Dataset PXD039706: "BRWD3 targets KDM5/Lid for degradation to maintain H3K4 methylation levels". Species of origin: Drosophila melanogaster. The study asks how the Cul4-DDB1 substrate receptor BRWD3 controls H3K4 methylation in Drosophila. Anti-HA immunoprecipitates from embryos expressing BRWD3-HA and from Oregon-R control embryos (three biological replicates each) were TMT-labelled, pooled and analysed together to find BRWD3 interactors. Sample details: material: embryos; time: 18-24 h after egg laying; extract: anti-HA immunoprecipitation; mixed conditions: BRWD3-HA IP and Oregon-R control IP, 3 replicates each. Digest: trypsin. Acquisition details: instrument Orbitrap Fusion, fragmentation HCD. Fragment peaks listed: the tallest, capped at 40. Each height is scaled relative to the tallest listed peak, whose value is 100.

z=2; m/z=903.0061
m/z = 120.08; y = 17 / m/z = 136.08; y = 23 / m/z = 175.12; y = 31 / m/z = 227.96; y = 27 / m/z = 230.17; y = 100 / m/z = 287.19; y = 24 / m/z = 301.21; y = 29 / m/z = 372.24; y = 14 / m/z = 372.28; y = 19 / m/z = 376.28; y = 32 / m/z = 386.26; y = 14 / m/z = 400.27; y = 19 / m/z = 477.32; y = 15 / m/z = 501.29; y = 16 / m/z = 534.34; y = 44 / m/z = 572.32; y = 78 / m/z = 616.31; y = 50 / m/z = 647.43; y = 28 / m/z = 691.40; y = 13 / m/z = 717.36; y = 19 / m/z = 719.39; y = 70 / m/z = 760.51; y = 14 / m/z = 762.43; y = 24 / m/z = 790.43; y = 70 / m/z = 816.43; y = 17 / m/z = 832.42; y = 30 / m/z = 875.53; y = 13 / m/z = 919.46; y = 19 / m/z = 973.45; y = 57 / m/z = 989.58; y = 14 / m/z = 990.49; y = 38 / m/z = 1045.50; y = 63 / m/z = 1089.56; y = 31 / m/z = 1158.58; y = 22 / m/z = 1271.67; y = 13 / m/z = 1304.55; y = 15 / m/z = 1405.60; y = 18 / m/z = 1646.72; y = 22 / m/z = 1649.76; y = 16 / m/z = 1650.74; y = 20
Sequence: [TMT6plex]-AAEDTVNDILGTK[TMT6plex] (prob. 0.99)
Elemental formula: C72[13C]8H135N17[15N]2O27; Calculated monoisotopic mass: 1803.9984 Da; Mass error: -0.4 ppm; Explained intensity: 42%; Bond coverage: 12 of 12; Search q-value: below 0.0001; From protein: Serine-arginine repetitive matrix 2/3/4, isoform F (Srrm234, A8JNI2)
Peak labels: 376.28 y1, 477.32 y2, 534.34 y3, 647.43 y4, 760.51 y5, 875.53 y6, 989.58 y7, 301.21 b1, 372.24 b2, 501.29 b3, 616.31 b4, 717.36 b5, 816.43 b6, 1045.50 b8, 1158.58 b9, 1271.67 b10, 230.17 tag ion